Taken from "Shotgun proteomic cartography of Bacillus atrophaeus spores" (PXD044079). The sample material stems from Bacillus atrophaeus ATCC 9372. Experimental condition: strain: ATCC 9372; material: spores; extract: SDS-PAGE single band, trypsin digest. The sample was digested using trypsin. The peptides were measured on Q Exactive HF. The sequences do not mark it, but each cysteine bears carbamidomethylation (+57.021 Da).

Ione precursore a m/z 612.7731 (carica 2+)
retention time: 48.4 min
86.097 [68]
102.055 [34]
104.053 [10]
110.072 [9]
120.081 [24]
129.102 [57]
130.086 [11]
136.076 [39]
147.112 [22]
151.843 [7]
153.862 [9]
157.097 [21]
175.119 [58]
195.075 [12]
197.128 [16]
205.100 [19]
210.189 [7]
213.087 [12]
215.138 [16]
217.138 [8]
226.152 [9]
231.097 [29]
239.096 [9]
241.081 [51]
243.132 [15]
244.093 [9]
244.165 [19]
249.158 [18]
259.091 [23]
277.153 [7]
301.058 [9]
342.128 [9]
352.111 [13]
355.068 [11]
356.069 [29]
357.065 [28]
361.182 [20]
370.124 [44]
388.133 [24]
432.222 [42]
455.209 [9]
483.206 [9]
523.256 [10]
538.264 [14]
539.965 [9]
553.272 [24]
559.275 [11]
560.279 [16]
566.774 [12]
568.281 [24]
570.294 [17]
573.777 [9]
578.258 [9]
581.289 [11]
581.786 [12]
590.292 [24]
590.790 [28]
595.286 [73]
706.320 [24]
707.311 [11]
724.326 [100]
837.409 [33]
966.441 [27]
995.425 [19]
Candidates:
  EEEIEYAADR, probability 0.99
Modified residues: none; Share of listed intensity explained: 52%; Backbone bonds with an ion: 7 of 9; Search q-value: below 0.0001; Source protein: Argininosuccinate synthase (argG, A0ABM5LZZ9); Location: 153-162; Protein's organism: Bacillus atrophaeus; Observed mass: 1223.532 Da; Order taken from the database: A8-D9
Peak annotations: 175.119 (y1) | 361.182 (y3) | 432.222 (y4) | 595.286 (y5) | 724.326 (y6) | 837.409 (y7) | 966.441 (y8) | 259.091 (b2) | 388.133 (b3) | 578.258 (y5-NH3) | 706.320 (y6-H2O) | 241.081 (b2-H2O) | 370.124 (b3-H2O) | 483.206 (b4-H2O) | 102.055 (a1) | 231.097 (a2) | 215.138 (EI-CO internal) | 243.132 (EI internal) | 86.097 (imm. L/I) | 136.076 (imm. Y)